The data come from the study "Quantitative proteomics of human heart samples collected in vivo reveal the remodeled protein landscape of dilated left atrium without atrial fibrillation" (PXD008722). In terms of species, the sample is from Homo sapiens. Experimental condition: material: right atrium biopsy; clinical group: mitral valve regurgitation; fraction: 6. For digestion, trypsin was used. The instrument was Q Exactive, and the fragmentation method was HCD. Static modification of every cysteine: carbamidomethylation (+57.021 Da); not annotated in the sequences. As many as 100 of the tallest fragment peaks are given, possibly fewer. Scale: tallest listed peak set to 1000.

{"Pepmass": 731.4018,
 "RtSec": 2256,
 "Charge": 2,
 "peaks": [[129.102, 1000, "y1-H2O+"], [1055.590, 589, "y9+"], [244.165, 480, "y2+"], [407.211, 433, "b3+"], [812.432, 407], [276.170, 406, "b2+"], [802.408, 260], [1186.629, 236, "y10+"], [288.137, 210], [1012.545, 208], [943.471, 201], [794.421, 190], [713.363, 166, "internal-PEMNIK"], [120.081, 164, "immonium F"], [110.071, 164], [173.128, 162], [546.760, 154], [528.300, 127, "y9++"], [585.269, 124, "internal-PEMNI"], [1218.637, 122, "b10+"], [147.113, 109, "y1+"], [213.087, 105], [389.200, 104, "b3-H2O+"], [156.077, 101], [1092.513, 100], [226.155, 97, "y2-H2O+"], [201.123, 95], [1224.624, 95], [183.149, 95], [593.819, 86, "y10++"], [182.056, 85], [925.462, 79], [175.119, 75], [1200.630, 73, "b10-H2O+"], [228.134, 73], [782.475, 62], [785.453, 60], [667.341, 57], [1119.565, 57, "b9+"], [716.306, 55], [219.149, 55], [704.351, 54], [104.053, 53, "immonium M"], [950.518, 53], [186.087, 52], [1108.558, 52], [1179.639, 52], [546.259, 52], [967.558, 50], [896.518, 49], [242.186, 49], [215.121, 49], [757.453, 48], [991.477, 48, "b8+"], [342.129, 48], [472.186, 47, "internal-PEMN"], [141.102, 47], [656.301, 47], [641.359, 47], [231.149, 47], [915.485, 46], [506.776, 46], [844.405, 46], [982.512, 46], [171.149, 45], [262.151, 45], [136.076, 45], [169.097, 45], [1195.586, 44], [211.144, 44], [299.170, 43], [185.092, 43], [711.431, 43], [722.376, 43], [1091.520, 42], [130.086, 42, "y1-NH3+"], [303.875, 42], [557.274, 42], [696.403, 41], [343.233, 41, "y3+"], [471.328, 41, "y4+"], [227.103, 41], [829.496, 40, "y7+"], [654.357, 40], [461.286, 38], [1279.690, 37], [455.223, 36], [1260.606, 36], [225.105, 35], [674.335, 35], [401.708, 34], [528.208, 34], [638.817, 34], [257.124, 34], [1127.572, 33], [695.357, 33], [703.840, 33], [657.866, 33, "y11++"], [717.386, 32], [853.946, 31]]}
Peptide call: FKMPEMNIKVPK
Posterior probability: 99%
Molecular formula: C67H112N16O16S2 | Calculated mass: 1460.7884 Da | Share of listed intensity explained: 47% | Cleavages seen: 8 of 11 | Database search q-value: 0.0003 | From protein: Neuroblast differentiation-associated protein AHNAK (AHNAK, Q09666) | Protein's organism: Homo sapiens | Measured neutral mass: 1460.789 Da